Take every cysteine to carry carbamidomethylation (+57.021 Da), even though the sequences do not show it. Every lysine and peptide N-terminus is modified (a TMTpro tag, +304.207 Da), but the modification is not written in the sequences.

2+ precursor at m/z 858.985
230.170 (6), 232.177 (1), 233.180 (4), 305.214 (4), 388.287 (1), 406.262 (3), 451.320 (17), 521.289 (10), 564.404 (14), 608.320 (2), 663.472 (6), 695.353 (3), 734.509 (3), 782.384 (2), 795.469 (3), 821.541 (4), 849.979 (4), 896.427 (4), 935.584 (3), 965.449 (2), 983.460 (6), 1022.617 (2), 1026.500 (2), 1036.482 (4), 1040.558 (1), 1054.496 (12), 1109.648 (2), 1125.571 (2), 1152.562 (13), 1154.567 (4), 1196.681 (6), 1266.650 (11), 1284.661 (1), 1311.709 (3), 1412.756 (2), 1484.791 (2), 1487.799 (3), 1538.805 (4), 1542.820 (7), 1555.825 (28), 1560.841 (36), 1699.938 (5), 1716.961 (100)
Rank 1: TDSSSNSAVLK - 99%
Modified residues: only the fixed ones
Formula: C60[13C]14H127N15[15N]4O26
Backbone bonds with an ion: 10 of 10
Protein: Complement C1q tumor necrosis factor-related protein 3 (C1QTNF3, A0A9F5MUU4)
Species: Python bivittatus
Order taken from the database: none
Peak annotations: 451.320 y(1) +K | 564.404 y(2) +L | 663.472 y(3) +V | 734.509 y(4) +A | 821.541 y(5) +S | 935.584 y(6) +N | 1022.617 y(7) +S | 1109.648 y(8) +S | 1196.681 y(9) +S | 1311.709 y(10) +D | 406.262 b(1) +T | 521.289 b(2) +D | 608.320 b(3) +S | 695.353 b(4) +S | 782.384 b(5) +S | 896.427 b(6) +N | 983.460 b(7) +S | 1054.496 b(8) +A | 1266.650 b(10) +VL | 965.449 b(7)-H2O | 1036.482 b(8)-H2O | 1026.500 a(8) | 849.979 precursor-H2O²⁺ | 1716.961 precursor | 305.214 cleaved tag

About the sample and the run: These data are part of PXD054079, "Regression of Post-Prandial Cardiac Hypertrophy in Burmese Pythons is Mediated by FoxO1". The sample is from Python bivittatus. Recorded for this sample: material: heart ventricle tissue; mixed: pooled feeding timepoints (TMT multiplex). Digestion was done with trypsin. Instrument: Q Exactive HF-X. Processing: isotope clusters collapsed and converted to charge 1; other peaks left as measured.